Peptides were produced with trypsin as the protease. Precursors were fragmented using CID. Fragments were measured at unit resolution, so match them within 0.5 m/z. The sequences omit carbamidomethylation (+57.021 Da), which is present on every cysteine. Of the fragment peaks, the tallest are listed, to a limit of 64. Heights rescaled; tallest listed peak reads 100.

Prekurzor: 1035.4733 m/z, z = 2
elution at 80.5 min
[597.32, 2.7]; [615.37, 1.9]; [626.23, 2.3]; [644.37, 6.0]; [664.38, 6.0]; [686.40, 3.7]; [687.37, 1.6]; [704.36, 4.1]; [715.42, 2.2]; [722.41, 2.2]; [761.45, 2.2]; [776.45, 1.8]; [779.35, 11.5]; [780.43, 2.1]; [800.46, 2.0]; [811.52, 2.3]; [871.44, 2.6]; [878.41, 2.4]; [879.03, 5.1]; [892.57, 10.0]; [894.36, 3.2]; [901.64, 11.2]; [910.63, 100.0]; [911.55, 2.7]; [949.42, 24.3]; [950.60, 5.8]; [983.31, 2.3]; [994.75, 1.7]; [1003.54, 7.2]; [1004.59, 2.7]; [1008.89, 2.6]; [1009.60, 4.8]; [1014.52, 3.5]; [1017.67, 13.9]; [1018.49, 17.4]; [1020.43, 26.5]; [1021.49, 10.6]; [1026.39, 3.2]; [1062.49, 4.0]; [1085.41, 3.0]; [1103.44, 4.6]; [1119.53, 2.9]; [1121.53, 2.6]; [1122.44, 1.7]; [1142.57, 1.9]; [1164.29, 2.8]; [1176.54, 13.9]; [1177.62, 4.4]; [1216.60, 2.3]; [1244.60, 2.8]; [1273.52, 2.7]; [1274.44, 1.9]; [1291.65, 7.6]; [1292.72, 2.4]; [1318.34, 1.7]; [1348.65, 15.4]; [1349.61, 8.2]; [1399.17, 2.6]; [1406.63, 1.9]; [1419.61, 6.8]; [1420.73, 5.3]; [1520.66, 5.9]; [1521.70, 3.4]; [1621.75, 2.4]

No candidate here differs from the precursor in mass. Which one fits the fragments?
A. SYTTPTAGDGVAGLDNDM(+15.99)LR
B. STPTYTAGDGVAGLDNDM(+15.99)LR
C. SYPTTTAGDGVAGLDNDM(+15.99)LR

C, sequence SYPTTTAGDGVAGLDNDM(+15.99)LR. Per candidate, the matched b and y ions number 16 for A, 15 for B and 18 for C.

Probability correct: 0.99
Fragment assignments: 664.38 (y5+); 704.36 (b7-H2O+); 722.41 (b7+); 779.35 (y6+ or b8+); 811.52 (y16++); 892.57 (y7+); 894.36 (b9+); 901.64 (y18-H2O++); 910.63 (y18++); 949.42 (y8+); 950.60 (y8+ 13C); 1020.43 (y9+); 1021.49 (y9+ 13C); 1103.44 (b12-H2O+); 1119.53 (y10+); 1121.53 (b12+); 1122.44 (b12+ 13C); 1176.54 (y11+); 1177.62 (y11+ 13C); 1348.65 (y13+); 1349.61 (y13+ 13C); 1406.63 (b15+); 1419.61 (y14+); 1420.73 (y14+ 13C); 1621.75 (y16+)